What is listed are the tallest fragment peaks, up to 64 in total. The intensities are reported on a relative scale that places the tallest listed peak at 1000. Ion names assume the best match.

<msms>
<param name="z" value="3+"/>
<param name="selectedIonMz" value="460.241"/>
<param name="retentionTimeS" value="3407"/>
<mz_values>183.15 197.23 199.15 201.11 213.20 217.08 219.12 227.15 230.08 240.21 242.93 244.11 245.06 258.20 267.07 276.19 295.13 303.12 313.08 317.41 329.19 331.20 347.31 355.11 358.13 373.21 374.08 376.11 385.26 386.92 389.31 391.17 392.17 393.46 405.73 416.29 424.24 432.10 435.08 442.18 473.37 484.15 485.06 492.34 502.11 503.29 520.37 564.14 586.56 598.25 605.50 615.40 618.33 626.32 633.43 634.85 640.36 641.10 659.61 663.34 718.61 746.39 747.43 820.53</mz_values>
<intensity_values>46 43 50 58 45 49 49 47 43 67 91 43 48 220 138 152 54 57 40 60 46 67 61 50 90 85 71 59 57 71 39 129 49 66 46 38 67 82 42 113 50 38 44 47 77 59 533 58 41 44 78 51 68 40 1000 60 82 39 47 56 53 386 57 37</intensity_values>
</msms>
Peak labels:
276.19 y2
391.17 y3
258.20 b2
373.21 b3
520.37 y4 or b4
633.43 y5 or b5
746.39 y6 or b6
Candidates, best first:
#1 KEDFLLLEDEK, very high
Elemental formula: C62H99N13O22 | Explained intensity: 43% | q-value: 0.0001 | Organism: Mus musculus | Precursor neutral mass: 1377.701 Da

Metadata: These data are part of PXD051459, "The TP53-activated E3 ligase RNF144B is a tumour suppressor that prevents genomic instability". The material is from Mus musculus. Conditions of this sample: material: oncogene-expressing (E1A, HRas G12V) mouse embryonic fibroblasts; genotype: control shRNA (Renilla); medium: DMEM with 10% FBS. The protease used was trypsin. The instrument was Orbitrap Eclipse, and the fragmentation method was HCD. MS2 resolution: low (0.5 m/z tolerance).